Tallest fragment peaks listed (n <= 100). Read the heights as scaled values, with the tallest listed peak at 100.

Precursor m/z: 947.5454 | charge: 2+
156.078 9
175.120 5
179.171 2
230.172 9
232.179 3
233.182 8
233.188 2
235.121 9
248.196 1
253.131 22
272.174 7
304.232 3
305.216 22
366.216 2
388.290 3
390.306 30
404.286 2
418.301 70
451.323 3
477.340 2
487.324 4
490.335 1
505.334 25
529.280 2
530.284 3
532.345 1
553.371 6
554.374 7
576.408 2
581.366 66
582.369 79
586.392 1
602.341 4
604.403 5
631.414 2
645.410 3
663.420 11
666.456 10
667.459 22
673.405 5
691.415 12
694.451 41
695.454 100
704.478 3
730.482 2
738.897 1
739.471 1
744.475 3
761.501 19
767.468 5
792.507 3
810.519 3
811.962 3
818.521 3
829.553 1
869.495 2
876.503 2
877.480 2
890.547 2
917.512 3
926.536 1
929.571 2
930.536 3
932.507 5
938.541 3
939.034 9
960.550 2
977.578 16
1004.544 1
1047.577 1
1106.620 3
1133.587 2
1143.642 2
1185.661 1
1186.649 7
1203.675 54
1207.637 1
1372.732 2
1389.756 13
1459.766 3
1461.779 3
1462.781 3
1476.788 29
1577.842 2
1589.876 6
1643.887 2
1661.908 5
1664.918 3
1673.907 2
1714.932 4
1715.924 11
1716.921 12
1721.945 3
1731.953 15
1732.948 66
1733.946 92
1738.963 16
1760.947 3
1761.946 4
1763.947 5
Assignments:
b1 418.30
y8 1203.68
a1 390.31
y10 1476.79
b2 505.33
cleaved tag 305.22
y4 761.50
y6 977.58
y9 1389.76
b3 691.42
a3 663.42
parent-17^2+ 939.03
y8-17 1186.65
y2 272.17
internal PESEGK[TMTpro] 932.51
b3-18 673.41
y1 175.12
b2-18 487.32
y8^2+ 602.34
b9^2+ 811.96
parent-18^2+ 938.54
y7 1106.62
y4-17 744.48
b5 917.51
y3 704.48
y10-17 1459.77
a2 477.34
b7 1133.59
y5 890.55
y6-17 960.55
y9-17 1372.73
b6 1004.54
y10^2+ 738.90
y8-18 1185.66
Peptide candidates: {"[TMTpro]-LSWPESEGK[TMTpro]PR": 0.99}
Molecular formula: C73[13C]14H138N18[15N]4O24
Explained intensity: 35%
Protein: Arf-GAP with GTPase, ANK repeat and PH domain-containing protein 2 (Agap2, Q3UHD9)
Species: Mus musculus

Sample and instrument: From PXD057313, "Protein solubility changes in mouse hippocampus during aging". Organism of origin: Mus musculus. Experimental condition: run type: fraction series; material: hippocampus; fraction: 9. The proteins underwent trypsin digestion. These are HCD spectra acquired on Orbitrap Exploris 480.